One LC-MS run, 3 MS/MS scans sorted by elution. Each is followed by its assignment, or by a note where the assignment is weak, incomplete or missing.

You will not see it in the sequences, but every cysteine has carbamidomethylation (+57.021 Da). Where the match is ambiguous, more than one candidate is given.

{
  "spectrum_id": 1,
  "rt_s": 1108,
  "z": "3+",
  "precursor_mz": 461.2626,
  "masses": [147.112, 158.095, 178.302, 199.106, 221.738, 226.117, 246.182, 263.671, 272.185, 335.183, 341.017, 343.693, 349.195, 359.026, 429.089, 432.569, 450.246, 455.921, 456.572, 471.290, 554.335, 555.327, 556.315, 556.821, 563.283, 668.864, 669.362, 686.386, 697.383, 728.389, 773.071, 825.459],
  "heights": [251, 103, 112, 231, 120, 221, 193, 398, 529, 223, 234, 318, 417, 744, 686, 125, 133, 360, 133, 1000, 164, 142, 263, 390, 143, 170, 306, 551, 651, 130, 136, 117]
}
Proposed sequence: no confident match

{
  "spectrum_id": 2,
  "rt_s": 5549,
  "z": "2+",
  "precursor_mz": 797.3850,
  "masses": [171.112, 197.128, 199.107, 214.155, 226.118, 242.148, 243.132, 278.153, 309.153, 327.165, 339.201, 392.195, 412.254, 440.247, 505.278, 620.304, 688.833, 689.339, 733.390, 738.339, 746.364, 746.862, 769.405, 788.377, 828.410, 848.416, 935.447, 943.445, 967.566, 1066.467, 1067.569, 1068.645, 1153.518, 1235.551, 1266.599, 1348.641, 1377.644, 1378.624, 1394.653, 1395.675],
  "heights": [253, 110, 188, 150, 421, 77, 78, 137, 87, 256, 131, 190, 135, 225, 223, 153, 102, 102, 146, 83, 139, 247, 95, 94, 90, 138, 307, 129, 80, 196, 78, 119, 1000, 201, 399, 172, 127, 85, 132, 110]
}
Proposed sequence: unknown

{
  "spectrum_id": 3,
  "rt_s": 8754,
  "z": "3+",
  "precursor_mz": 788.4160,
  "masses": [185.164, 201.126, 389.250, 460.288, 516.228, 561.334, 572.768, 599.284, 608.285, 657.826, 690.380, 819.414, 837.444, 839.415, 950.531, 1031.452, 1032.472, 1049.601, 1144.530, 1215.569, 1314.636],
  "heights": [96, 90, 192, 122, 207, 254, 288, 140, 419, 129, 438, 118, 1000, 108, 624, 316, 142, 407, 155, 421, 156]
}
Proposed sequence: no peptide assigned

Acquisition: Species of origin: Cricetulus griseus. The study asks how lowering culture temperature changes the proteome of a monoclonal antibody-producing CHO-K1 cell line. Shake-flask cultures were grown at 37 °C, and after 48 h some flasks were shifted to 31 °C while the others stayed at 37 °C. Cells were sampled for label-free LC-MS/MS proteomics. Sample conditions: strain: CHO-K1 (monoclonal antibody producing); material: cells; medium: SFM-II; treatment: temperature shift to 31 °C. Proteins were proteolysed with trypsin. The fragmentation method was HCD, and the measurements were made on Orbitrap Eclipse.